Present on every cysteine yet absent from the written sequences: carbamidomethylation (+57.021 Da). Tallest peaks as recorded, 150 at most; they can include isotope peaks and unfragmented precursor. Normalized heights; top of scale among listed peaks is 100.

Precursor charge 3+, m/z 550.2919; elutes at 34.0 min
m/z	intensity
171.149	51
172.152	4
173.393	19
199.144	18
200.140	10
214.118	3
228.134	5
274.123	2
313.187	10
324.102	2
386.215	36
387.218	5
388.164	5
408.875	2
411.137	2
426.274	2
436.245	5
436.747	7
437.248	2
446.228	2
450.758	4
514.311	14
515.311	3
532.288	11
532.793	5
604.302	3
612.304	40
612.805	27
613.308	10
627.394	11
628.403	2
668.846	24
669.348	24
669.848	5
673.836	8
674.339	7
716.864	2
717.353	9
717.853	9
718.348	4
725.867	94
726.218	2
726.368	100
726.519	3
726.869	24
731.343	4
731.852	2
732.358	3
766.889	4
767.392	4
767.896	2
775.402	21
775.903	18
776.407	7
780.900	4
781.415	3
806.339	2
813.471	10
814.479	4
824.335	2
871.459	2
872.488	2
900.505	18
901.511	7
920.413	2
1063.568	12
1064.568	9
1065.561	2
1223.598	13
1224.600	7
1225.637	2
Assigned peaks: {"386.215": "y4", "514.311": "y5", "627.394": "y6", "813.471": "y7", "900.505": "y8", "450.758": "y8++", "1063.568": "y9", "532.288": "y9++", "1223.598": "y10", "612.304": "y10++", "668.846": "y11++", "725.867": "y12++", "775.402": "y13++", "199.144": "b2", "313.187": "b3", "426.274": "b4", "716.864": "y12-H2O++", "717.353": "y12-NH3++", "766.889": "y13-NH3++", "171.149": "a2", "200.140": "NL-CO internal", "214.118": "VN internal", "228.134": "NL internal", "274.123": "LC internal", "324.102": "CY internal", "388.164": "NLC internal", "411.137": "CYS internal", "172.152": "a2 iso1", "387.218": "y4 iso1", "515.311": "y5 iso1", "532.793": "y9++ iso1", "612.805": "y10++ iso1", "613.308": "y10++ iso2", "669.348": "y11++ iso1", "669.848": "y11++ iso2", "717.853": "y12-NH3++ iso1", "726.368": "y12++ iso1", "726.869": "y12++ iso2", "767.392": "y13-NH3++ iso1", "767.896": "y13-NH3++ iso2", "775.903": "y13++ iso1", "776.407": "y13++ iso2", "814.479": "y7 iso1", "901.511": "y8 iso1", "1064.568": "y9 iso1", "1224.600": "y10 iso1"}
Top candidate: VVNLCYSWLKPGGR
Estimated confidence: 99%
PTMs: only the fixed ones | Error: -1.0 ppm | From protein: Putative methyltransferase YcgJ (ycgJ, A0A0D8FXX4) | Species: Ferrimicrobium acidiphilum | Neutral mass: 1647.854 Da | Residues whose order the peaks leave open: P11-R14

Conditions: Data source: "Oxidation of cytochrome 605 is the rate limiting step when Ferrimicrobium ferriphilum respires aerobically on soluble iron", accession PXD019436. Sample species: Ferrimicrobium acidiphilum DSM 19497. Sample details: run type: fraction series; strain: DSM 19497; material: cells; fraction: basic reverse phase fraction 05. Proteins were subjected to digestion with trypsin. Instrument = Orbitrap Fusion; fragmentation = HCD.